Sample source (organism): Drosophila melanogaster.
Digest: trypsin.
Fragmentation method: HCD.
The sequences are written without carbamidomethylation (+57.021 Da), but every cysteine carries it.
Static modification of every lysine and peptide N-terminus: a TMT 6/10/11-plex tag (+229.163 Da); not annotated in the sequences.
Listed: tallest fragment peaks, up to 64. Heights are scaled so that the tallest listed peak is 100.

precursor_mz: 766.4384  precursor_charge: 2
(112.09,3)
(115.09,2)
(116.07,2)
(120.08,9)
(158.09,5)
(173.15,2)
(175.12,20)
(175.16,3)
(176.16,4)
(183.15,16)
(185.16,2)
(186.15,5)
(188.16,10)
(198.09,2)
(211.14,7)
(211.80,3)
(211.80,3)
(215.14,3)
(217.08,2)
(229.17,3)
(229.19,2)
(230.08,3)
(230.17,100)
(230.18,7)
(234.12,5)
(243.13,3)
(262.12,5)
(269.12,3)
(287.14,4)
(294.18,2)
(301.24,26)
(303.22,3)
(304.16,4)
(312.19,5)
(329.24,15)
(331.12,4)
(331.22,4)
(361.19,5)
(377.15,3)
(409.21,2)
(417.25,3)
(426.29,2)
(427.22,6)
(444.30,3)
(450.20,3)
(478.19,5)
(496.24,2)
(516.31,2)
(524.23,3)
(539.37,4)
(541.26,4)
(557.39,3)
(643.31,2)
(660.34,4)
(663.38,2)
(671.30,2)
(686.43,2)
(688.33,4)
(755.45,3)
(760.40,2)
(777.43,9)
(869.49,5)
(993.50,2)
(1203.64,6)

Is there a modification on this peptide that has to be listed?
The answer is no.

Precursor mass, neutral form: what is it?
1530.862 Da [(m/z − 1.00728) × 2].

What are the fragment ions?
- y1 +R, 175.12
- y2 +E, 304.16
- y3 +I, 417.25
- y4 +V, 516.31
- y5 +F, 663.38
- y6 +N, 777.43
- y8 +TD, 993.50
- y10 +PI, 1203.64
- b1 +V, 329.24
- b2 +P, 426.29
- b3 +I, 539.37
- b5 +TD, 755.45
- b6 +N, 869.49
- y1-NH3, 158.09
- y2-NH3, 287.14
- y6-NH3, 760.40
- a1, 301.24
- int. PIT-H2O, 294.18
- int. PIT, 312.19
- int. TDN, 331.12
- int. NFV, 361.19
- int. DNF, 377.15
- int. PITD, 427.22
- int. TDNF, 478.19
- int. PITDN, 541.26
- int. PITDNF, 688.33
- Imm-R-NH3, 112.09
- Imm-F, 120.08
- cleaved tag, 230.17

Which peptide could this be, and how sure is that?
* VPITDNFVIER (prob. 0.99)